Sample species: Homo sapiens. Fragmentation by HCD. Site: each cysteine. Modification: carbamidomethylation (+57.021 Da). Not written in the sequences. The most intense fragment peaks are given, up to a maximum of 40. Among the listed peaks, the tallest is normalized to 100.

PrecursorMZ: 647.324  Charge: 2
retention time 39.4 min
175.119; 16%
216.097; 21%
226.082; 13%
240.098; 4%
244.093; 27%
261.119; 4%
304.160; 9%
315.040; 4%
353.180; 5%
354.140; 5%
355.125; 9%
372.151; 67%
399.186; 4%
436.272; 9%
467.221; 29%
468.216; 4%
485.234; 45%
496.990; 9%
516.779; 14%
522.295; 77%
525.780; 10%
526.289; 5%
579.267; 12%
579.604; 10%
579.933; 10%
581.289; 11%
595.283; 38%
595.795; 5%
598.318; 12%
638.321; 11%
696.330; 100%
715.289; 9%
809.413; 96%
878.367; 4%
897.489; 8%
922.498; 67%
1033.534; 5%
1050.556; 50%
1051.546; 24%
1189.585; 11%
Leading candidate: NEQLLTQYER [about even]; or NEQLITQYER [about even]
Fragment annotation for the first candidate:
- 696.330: y5
- 809.413: y6
- 372.151: b3
- 922.498: y7
- 1050.556: y8
- 485.234: b4
- 595.283: y4
- 467.221: y3
- 244.093: b2
- 216.097: a2
- 175.119: y1
- 516.779: y8-H2O^2
- 226.082: b2-H2O
- 598.318: b5
- 581.289: b5-NH3
- 638.321: precursor-H2O^2
- 525.780: y8^2
- 355.125: b3-NH3
- 304.160: y2
- 1033.534: y8-NH3
- 354.140: b3-H2O